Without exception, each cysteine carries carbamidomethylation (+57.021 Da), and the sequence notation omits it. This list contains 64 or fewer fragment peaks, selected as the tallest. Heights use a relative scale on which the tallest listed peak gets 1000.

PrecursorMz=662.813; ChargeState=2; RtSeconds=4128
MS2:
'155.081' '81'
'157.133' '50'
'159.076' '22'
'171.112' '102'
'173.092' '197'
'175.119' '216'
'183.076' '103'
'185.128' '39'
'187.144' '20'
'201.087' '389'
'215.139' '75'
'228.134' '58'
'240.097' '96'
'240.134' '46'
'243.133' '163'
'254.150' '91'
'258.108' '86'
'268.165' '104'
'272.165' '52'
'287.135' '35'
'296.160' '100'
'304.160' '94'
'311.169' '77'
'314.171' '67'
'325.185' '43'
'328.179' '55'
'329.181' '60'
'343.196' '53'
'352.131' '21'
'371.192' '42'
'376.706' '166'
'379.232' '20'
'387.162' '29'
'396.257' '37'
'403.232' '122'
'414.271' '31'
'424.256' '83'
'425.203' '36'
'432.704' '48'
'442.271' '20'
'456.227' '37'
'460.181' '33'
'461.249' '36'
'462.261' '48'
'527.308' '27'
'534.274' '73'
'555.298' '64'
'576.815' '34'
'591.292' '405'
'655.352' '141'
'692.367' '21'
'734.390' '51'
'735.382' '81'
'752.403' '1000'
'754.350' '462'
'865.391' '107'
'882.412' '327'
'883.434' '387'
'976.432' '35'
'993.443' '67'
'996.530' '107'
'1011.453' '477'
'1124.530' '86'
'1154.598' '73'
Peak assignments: int(AI-CO) at 157.133, a2 at 173.092, y1 at 175.119, b2-H2O at 183.076, int(AI) at 185.128, b2 at 201.087, int(IE-CO) at 215.139, int(EQ-H2O) at 240.097, int(IE) at 243.133, int(EQ) at 258.108, y2-NH3 at 287.135, b3-H2O at 296.160, y2 at 304.160, b3 at 314.171, int(YGM) at 352.131, int(IEQ) at 371.192, y3 at 403.232, b4-H2O at 425.203, y7-H2O++ at 432.704, y4 at 534.274, y5 at 591.292, y6 at 754.350, y7-NH3 at 865.391, y7 at 882.412, y8-H2O at 993.443, y8 at 1011.453, y9 at 1124.530
Call: EAIEQYGMVER
Confidence: confident, 99%
Not ruled out: none in contention
PTMs: none; Elemental formula: C56H89N15O20S; Backbone bonds with an ion: 9 of 10; Source protein: tRNA-cytidine(32) 2-sulfurtransferase (ttcA, Q5LW09)
Likely co-fragmented peptide: AVGTLMPPGTQPR, charge 2, m/z 662.85; its peaks: b2 at 171.112, b3 at 228.134, b4 at 329.181, y6 at 655.352, y7 at 752.403, y9 at 996.530, y11 at 1154.598

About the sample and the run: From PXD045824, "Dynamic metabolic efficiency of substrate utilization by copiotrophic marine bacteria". Organisms in this study: Alteromonas macleodii and Ruegeria pomeroyi DSS-3. Recorded for this sample: strain: DSS-3; material: cells; medium: acetate. The proteins underwent trypsin digestion. Instrument = Orbitrap Fusion.